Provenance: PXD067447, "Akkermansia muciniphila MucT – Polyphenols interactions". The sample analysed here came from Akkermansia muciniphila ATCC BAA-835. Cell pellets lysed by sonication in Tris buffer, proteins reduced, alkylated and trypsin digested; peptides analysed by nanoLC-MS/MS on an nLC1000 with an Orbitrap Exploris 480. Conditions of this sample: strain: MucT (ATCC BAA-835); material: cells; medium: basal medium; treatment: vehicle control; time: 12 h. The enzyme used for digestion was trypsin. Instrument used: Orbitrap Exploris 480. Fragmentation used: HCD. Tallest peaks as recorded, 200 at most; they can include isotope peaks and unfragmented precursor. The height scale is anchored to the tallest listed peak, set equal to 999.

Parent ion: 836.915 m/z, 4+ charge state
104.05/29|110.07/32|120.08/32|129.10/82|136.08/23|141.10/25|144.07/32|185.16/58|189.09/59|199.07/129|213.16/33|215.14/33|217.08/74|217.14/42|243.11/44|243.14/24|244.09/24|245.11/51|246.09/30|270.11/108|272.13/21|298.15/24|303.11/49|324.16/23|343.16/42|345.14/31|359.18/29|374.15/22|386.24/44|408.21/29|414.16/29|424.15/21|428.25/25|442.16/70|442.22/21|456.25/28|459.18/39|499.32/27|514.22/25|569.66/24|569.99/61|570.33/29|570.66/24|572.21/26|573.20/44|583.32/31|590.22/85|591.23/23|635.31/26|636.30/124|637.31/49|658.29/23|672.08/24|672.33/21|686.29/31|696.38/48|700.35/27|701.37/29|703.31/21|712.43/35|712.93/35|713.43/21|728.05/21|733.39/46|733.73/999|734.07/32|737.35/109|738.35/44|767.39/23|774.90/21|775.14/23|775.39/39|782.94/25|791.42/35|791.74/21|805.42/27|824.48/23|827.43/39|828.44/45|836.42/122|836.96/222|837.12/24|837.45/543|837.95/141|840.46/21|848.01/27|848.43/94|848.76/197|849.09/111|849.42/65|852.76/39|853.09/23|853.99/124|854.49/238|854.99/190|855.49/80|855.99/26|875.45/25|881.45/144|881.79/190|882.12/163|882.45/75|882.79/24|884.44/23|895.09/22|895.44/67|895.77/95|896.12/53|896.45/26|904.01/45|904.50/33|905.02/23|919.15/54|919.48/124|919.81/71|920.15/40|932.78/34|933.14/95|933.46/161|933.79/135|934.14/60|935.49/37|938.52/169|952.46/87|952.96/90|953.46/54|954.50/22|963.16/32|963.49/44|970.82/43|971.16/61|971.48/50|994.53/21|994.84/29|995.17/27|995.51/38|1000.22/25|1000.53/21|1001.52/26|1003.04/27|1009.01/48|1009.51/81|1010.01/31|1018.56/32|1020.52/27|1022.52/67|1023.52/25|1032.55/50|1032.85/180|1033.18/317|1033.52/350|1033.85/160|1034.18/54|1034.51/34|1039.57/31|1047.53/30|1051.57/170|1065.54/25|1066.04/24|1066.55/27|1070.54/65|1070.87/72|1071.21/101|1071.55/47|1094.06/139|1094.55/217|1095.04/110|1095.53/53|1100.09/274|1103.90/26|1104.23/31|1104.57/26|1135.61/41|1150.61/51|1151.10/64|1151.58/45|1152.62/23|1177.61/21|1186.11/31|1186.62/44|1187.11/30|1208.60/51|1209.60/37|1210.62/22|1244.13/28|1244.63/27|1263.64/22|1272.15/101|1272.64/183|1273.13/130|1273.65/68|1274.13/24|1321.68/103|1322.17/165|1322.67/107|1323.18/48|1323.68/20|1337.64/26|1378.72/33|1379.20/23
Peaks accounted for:
ion	m/z
y4	408.21
y6 +PM	636.30
y7 +T	737.35
y9 +VV	935.49
y10 +S	1022.52
y11 +E	1151.58
y12 +G	1208.60
y13 +E	1337.64
y18²⁺	952.46
y18³⁺	635.31
y19²⁺ +I	1009.01
y20²⁺ +L	1065.54
y21²⁺ +G	1094.06
y22²⁺ +I	1150.61
y22³⁺	767.39
y23²⁺ +A	1186.11
y25²⁺ +GD	1272.15
y25³⁺	848.43
y26²⁺ +V	1321.68
y26³⁺	881.45
y27³⁺ +I	919.15
b2 +DT	217.08
b4 +AG	345.14
b5 +N	459.18
b6 +M	590.22
b7 +I	703.31
y1-H2O	129.10
y23-NH3²⁺	1177.61
y25-NH3²⁺	1263.64
b2-H2O	199.07
b3-H2O	270.11
b5-NH3	442.16
b6-H2O	572.21
b6-NH3	573.20
b7-NH3	686.29
a2	189.09
internal-AGN	243.11
internal-GDA	244.09
internal-VGD	272.13
internal-GNM	303.11
internal-VGDA	343.16
internal-NMI	359.18
internal-AGNM	374.15
imm M	104.05
imm H	110.07
b6+i	591.23
y6+i	637.31
y7+i	738.35
y25³⁺+i	848.76
y25³⁺+2i	849.09
y25³⁺+3i	849.42
y26³⁺+i	881.79
y26³⁺+2i	882.12
y26³⁺+3i	882.45
y27³⁺+i	919.48
y27³⁺+2i	919.81
y27³⁺+3i	920.15
y18²⁺+i	952.96
y18²⁺+2i	953.46
y19²⁺+i	1009.51
y19²⁺+2i	1010.01
y10+i	1023.52
y20²⁺+i	1066.04
y20²⁺+2i	1066.55
y21²⁺+i	1094.55
y23²⁺+i	1186.62
y12+i	1209.60
y25²⁺+i	1272.64
y25²⁺+2i	1273.13
y26²⁺+i	1322.17
y26²⁺+2i	1322.67
y26²⁺+3i	1323.18
Best hit: DTAGNMIVGDAIGLIHDSVKEGESVVTPMSSSK
Reliability: confident
Modified residues: none
Elemental formula: C140H234N38O52S2
Matched intensity: 37%
Protein match: Type II secretion system protein (Amuc_1584, B2ULL7)
Protein's organism: Akkermansia muciniphila
Residues whose order the peaks leave open: D1-T2, A3-G4, G9-D10, H16-K20, P28-M29, S30-K33